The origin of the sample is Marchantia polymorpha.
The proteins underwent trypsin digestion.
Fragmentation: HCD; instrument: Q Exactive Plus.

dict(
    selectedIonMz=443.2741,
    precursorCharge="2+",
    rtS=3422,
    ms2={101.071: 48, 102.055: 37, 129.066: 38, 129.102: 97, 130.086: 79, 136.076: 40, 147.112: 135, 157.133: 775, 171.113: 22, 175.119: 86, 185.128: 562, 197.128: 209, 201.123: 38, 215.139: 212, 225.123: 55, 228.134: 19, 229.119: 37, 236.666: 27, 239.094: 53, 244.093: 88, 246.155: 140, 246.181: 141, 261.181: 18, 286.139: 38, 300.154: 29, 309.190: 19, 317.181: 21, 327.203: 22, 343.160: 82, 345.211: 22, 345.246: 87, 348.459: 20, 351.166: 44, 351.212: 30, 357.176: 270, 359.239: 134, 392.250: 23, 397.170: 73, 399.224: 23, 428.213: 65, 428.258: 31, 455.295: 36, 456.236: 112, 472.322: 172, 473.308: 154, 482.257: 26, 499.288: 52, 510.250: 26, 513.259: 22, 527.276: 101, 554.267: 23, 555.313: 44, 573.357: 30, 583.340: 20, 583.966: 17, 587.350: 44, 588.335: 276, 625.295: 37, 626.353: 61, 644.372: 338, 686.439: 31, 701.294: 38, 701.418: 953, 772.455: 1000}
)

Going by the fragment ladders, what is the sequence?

A precursor at m/z 443.2741 with charge 2+ means a neutral mass of 884.534 Da.

Series: y; read from: C-terminus; start: water plus a proton (19.018):
y1 147.112: +128.094 = K
y2 246.181: +99.069 = V
y3 345.246: +99.065 = V
y4 473.308: +128.062 = Q
y5 588.335: +115.027 = D
y6 701.418: +113.083 = L/I
y7 772.455: +71.037 = A
Whole peptide (MH+) minus the last y ion: 113.09 = L/I

This spectrum was matched to IALDQVVK, which has a computed mass of 884.533 Da. Caveat: nothing in these steps tells L from I.

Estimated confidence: 0.99
What each peak is:
147.112	y1
246.181	y2
345.246	y3
473.308	y4
588.335	y5
701.418	y6
351.212	y6^2+
772.455	y7
185.128	b2
129.102	y1-18
130.086	y1-17
455.295	y4-18
157.133	a2
201.123	int LD-28
228.134	int QV
229.119	int LD
244.093	int DQ
327.203	int QVV
343.160	int DQV
357.176	int LDQ
428.213	int ALDQ
101.071	Q immonium
Likely interfering peptide: EIGDLIAR (2+, m/z 443.75): y1 175.119, y2 246.155, b3 300.154, y3 359.239, y4 472.322, y5 587.350, y6 644.372